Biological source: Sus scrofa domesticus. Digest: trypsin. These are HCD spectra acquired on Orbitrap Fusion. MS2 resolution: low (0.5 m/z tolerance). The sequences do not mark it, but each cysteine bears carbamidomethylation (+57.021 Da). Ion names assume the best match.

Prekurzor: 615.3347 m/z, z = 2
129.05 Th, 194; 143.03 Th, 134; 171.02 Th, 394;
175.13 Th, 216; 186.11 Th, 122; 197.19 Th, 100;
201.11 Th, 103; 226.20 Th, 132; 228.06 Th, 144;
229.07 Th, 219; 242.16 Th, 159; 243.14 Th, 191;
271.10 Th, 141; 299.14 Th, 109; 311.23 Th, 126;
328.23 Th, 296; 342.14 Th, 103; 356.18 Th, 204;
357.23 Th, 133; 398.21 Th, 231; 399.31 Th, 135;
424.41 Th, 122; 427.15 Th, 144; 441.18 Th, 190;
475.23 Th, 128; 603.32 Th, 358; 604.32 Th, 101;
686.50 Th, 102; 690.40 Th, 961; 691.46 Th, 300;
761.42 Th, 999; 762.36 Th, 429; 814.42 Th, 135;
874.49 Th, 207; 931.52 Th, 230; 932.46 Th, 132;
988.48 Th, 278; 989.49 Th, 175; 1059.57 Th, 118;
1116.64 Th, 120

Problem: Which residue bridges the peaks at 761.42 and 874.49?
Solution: A residue mass of 113.08, that of leucine or isoleucine (L/I), matches the observed gap of 113.07.

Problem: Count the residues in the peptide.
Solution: 14 amino acid residues.

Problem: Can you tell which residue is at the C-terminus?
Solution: R (arginine).

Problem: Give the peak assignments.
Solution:
mz,ion
175.13,y1 +R
475.23,y4 +TAQ
603.32,y6 +GA
690.40,y7 +S
761.42,y8 +A
874.49,y9 +L
931.52,y10 +G
988.48,y11 +G
1059.57,y12 +A
1116.64,y13 +G
171.02,b2 +LG
242.16,b3 +A
299.14,b4 +G
356.18,b5 +G
143.03,a2
271.10,a4
328.23,a5
604.32,y6+i
691.46,y7+i
762.36,y8+i
932.46,y10+i
989.49,y11+i

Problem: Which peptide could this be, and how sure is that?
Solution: LGAGGLASGATAQR [99%]

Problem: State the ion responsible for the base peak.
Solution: Ion: y8. m/z: 761.42. Corresponds to the last 8 residues (ASGATAQR), charge 1+.

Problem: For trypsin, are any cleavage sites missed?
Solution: Zero.

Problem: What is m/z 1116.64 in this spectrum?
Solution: m/z 1116.64 = y13; the last 13 residues (GAGGLASGATAQR), charge 1+.